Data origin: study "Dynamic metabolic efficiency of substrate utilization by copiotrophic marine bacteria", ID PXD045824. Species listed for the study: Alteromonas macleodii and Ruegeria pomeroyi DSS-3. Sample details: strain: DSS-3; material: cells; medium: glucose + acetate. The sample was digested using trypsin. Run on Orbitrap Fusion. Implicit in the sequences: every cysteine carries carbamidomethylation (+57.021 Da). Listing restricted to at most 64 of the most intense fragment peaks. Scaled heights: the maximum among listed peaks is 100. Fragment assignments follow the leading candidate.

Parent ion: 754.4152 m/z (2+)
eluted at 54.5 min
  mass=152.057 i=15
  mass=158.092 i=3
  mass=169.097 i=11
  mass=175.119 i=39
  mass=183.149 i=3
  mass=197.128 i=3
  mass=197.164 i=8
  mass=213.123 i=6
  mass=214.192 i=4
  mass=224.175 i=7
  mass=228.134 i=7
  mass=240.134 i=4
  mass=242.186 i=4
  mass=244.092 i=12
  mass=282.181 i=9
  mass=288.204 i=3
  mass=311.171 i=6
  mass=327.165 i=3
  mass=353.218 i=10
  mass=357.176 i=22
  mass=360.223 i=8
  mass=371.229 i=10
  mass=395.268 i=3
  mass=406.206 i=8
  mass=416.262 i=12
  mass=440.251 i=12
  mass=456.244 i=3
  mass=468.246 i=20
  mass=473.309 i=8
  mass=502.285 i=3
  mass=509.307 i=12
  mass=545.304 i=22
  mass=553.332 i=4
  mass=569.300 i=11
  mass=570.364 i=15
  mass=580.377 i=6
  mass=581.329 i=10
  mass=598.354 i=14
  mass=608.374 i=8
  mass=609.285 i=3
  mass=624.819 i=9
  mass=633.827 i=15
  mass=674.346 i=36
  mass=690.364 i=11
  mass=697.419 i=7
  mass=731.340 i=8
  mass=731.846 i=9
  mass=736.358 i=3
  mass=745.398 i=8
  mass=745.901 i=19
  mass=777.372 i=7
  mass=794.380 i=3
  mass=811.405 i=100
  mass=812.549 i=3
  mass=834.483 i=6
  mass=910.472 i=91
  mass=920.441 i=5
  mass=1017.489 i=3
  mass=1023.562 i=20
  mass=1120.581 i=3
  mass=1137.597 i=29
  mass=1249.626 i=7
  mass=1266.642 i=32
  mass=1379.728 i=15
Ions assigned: 811.405 = y6, 910.472 = y7, 175.119 = y1, 674.346 = y5, 1266.642 = y10, 1137.597 = y9, 357.176 = internal LEN, 545.304 = y4, 1023.562 = y8, 468.246 = b4-NH3, 745.901 = precursor-NH3++, 1379.728 = y11, 633.827 = y10++, 570.364 = a5, 598.354 = b5, 244.092 = internal EN, 416.262 = y3, 690.364 = y11++, 569.300 = y9++, 371.229 = b3, 581.329 = b5-NH3, 353.218 = b3-H2O, 624.819 = y10-H2O++, 406.206 = y6++, 697.419 = b6, 1249.626 = y10-NH3, 224.175 = b2-H2O, 228.134 = internal NI, 834.483 = b7, 214.192 = a2, 242.186 = b2, 288.204 = y2, 794.380 = y6-NH3, 1120.581 = y9-NH3, 158.092 = y1-NH3, 456.244 = internal ENIV
Best candidate: KLENIVHEEQIR
Probability: 99%
Mods: none
Theoretical neutral mass: 1506.8154 Da
Mass error: +0.3 ppm
Matched intensity: 78%
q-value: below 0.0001
Order not fixed by the main ion series: none